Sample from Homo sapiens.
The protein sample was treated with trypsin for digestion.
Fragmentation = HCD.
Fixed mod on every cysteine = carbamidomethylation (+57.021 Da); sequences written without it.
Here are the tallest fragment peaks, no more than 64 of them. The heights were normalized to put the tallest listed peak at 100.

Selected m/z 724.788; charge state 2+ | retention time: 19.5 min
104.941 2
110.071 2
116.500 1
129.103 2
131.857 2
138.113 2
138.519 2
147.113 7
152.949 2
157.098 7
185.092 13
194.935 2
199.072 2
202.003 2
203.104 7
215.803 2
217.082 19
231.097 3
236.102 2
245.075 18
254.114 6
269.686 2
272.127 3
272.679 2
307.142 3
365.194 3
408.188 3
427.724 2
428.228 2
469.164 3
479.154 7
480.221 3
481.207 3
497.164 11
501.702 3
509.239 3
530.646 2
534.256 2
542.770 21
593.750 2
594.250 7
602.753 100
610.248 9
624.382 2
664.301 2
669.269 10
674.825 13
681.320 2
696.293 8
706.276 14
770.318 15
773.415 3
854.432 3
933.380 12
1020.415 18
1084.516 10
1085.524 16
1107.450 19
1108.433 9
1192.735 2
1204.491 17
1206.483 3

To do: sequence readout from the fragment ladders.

The precursor's neutral mass is 1447.561 Da, given m/z 724.788 and charge 2+.

y ladder, read from the C-terminal end, beginning with water plus a proton (19.018):
y1 147.113: +128.095 = K
y2 307.142: +160.029 = C(+57.02)
y3 408.188: +101.046 = T
y4 509.239: +101.051 = T
y5 669.269: +160.030 = C(+57.02)
y6 770.318: +101.049 = T
y7 933.380: +163.062 = Y
y8 1020.415: +87.035 = S
y9 1107.450: +87.035 = S
y10 1204.491: +97.041 = P
What is left from the last y ion to MH+: 244.08 = a gap that could be D + E, or M(+15.99) + P

These steps get as far as {244.08}PSSYTCTTCK, leaving the gaps open.

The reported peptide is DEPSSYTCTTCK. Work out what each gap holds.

DE weighs 244.070, for the gap of 244.08.
Total: 1447.560 Da calculated, 1447.561 Da from the precursor.

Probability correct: 99%
Peaks accounted for: 147.113 is y1 +K, 307.142 is y2 +C, 408.188 is y3 +T, 509.239 is y4 +T, 669.269 is y5 +C, 770.318 is y6 +T, 933.380 is y7 +Y, 1020.415 is y8 +S, 1107.450 is y9 +S, 1204.491 is y10 +P, 602.753 is y10++, 245.075 is b2 +DE, 129.103 is y1-H2O, 501.702 is y8-H2O++, 593.750 is y10-H2O++, 594.250 is y10-NH3++, 217.082 is a2, 157.098 is internal PS-CO, 185.092 is internal PS, 203.104 is internal TT